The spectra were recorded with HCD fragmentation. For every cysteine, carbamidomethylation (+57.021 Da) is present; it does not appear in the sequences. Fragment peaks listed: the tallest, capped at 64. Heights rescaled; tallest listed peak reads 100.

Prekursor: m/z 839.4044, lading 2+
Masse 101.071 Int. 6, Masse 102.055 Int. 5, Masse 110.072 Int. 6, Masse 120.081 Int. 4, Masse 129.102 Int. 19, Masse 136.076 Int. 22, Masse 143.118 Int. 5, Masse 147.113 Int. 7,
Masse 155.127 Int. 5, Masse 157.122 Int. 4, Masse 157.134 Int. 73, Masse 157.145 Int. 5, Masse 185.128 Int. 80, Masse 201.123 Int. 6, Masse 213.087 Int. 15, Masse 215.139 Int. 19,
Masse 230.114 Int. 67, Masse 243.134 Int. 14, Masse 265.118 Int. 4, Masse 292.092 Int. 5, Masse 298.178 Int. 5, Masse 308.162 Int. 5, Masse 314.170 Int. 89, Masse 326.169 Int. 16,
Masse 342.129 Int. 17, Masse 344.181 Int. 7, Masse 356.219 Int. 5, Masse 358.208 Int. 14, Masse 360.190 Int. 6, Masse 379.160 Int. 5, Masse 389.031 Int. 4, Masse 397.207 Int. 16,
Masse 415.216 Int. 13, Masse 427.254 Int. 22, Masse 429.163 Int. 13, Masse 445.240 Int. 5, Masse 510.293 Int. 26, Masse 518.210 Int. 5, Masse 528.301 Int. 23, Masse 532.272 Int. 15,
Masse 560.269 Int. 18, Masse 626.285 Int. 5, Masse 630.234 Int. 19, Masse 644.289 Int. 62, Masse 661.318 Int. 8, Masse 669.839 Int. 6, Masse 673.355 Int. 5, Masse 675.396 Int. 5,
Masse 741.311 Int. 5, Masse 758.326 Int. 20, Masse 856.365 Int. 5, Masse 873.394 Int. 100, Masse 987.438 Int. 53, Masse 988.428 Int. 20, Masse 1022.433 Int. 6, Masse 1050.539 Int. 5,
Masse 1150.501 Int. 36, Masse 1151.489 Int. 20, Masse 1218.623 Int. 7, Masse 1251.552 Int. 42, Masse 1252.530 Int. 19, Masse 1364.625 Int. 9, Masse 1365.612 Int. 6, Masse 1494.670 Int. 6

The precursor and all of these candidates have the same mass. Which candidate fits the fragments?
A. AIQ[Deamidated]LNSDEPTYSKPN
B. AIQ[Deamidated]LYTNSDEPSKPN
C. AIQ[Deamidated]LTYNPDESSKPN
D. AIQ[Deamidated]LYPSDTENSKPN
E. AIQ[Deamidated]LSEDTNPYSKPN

Option: C; peptide: AIQ[Deamidated]LTYNPDESSKPN. Matching b and y ions: 9 for A, 11 for B, 14 for C, 9 for D and 9 for E.

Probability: 99%
Ions assigned:
102.055  imm E
136.076  imm Y
157.134  a2
185.128  b2
213.087  y2-NH3
215.139  internal LT
230.114  y2
243.134  internal IQ[Deamidated]
265.118  internal TY
314.170  b3
326.169  internal Q[Deamidated]LT-H2O
342.129  internal PDE
344.181  internal Q[Deamidated]LT
356.219  internal IQ[Deamidated]L
358.208  y3
379.160  internal TYN
427.254  b4
429.163  internal PDES
445.240  y4
510.293  b5-H2O
528.301  b5
532.272  y5
644.289  y6-NH3
661.318  y6
673.355  b6-H2O
758.326  y7-H2O
856.365  y8-NH3
873.394  y8
987.438  y9
1150.501  y10
1251.552  y11
1364.625  y12